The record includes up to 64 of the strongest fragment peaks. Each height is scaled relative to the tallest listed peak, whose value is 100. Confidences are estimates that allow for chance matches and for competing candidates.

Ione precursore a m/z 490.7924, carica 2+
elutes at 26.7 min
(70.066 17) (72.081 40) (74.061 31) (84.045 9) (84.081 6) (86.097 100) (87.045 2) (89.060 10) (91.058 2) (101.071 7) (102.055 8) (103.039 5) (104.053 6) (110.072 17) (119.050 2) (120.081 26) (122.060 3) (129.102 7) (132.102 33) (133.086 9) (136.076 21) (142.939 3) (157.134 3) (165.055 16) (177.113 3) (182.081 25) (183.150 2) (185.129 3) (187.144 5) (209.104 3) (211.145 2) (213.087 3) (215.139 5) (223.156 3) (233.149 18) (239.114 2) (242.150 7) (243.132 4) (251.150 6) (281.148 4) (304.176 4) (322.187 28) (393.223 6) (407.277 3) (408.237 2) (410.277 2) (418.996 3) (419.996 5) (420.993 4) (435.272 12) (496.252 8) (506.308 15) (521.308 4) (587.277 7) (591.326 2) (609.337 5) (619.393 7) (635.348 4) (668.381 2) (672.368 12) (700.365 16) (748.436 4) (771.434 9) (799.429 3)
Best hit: IAHIALETL (0.99)
Modified residues: none
Calculated monoisotopic mass: 979.5702 Da
Mass error: +0.0 ppm
Bond coverage: 7 of 8
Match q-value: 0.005
Protein: Flotillin-1 (FLOT1, O75955)
Species: Homo sapiens
Stretches of unproven order: I1-A2
Fragment assignments:
- T immonium, 74.06
- E-H2O immonium, 84.05
- L/I immonium, 86.10
- E immonium, 102.06
- H immonium, 110.07
- y1+, 132.10
- a2+, 157.13
- b2+, 185.13
- y2-H2O+, 215.14
- y2+, 233.15
- b3-H2O+, 304.18
- b3+, 322.19
- int(AHIA), 393.22
- a4+, 407.28
- b4+, 435.27
- b5+, 506.31
- b6+, 619.39
- b7+, 748.44

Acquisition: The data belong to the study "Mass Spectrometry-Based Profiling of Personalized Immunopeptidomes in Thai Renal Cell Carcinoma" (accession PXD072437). The sample was sourced from Homo sapiens. The sample: material: kidney tumour tissue; clinical group: renal cell carcinoma; extract: HLA class I immunopeptides (W6/32 immunoprecipitation); fraction: 5. Protease treatment was omitted before the peptides were measured. Data acquired on Q Exactive HF.